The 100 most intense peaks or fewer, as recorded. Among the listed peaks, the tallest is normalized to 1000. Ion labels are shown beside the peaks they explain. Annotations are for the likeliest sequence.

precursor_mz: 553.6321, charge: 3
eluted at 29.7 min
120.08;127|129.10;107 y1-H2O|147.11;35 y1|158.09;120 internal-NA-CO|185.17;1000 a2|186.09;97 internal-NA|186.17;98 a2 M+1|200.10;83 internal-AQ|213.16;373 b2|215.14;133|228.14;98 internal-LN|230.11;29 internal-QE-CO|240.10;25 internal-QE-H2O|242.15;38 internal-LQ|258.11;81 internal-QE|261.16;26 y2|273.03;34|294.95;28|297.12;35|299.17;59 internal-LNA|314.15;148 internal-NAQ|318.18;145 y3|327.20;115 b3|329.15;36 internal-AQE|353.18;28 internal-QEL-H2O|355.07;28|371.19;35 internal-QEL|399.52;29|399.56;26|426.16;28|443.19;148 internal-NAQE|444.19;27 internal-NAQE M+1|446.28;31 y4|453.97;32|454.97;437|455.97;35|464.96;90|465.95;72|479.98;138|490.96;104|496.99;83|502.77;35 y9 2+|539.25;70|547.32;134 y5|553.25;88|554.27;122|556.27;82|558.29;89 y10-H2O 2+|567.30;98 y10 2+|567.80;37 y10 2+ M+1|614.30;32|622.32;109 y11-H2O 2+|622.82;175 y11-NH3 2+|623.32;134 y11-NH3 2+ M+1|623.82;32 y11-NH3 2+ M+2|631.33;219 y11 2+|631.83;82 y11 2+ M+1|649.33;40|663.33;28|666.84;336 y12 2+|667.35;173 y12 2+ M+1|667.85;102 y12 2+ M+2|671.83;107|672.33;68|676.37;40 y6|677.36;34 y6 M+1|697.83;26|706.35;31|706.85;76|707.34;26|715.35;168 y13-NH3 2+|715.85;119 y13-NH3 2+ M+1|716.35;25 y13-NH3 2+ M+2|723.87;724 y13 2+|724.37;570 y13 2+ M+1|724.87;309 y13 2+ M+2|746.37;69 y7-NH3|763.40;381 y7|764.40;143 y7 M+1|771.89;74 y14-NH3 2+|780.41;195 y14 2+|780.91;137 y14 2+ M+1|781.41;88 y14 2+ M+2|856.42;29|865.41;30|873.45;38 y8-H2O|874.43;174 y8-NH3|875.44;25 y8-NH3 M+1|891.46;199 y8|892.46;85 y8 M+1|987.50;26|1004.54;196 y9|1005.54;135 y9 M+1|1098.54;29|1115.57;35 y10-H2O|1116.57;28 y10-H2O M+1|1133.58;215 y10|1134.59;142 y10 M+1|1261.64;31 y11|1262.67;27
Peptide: VLNAQELQSETKGNK (0.99)
Chemical formula: C69H119N21O26 | Precursor mass error: +6.6 ppm | Intensity explained: 79% | Cleavages seen: 14 of 14 | Protein: Tryptophan 2,3-dioxygenase (TDO2, P48775) | Precursor neutral mass: 1657.874 Da | Order not fixed by the main ion series: none

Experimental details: The specimen is from Homo sapiens. Proteolysis was carried out with trypsin. The method of fragmentation was HCD.